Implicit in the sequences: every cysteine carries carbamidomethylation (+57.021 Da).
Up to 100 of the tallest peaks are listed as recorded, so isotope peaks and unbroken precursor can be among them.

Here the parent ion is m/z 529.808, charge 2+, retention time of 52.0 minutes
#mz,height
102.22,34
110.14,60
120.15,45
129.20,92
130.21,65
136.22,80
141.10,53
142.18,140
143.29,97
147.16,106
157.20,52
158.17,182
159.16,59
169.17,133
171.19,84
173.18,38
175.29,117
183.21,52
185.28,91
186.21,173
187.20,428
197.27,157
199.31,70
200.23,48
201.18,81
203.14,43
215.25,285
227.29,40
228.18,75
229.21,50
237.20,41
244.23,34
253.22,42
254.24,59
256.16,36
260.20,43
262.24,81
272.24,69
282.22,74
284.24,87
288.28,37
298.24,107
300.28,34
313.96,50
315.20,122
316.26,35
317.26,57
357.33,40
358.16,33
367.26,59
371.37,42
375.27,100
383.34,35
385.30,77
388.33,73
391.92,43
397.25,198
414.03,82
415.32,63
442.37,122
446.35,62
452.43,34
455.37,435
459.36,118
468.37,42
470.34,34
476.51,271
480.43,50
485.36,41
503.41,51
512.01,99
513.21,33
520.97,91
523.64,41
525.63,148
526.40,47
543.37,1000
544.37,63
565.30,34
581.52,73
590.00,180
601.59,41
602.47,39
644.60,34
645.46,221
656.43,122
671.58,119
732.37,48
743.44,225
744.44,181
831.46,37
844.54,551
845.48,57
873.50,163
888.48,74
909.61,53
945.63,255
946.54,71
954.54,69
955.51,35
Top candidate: ITTSIPALDK
ID confidence: near certain
Alternatives: nothing close
Modified residues: none | Elemental formula: C47H83N11O16 | Calculated mass: 1057.6019 Da | Matched intensity: 39% | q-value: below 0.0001 | Precursor neutral mass: 1057.601 Da | Order not fixed by the main ion series: none
Marked peaks: 147.16: y1 | 262.24: y2 | 375.27: y3 | 446.35: y4 | 543.37: y5 | 656.43: y6 | 743.44: y7 | 844.54: y8 | 945.63: y9 | 215.25: b2 | 316.26: b3 | 129.20: y1-H2O | 244.23: y2-H2O | 357.33: y3-H2O | 197.27: b2-H2O | 298.24: b3-H2O | 385.30: b4-H2O | 187.20: a2 | 288.28: a3 | 520.97: parent-H2O 2+ | 544.37: y5 isotope | 845.48: y8 isotope | 946.54: y9 isotope

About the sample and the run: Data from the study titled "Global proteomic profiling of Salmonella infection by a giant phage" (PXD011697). This one is from Salmonella phage SPN3US. The sample: material: cells; medium: M9CA medium with glucose. The digesting enzyme was trypsin. Which instrument? Orbitrap Fusion Lumos. Low-resolution MS/MS; allow 0.5 m/z on fragment masses.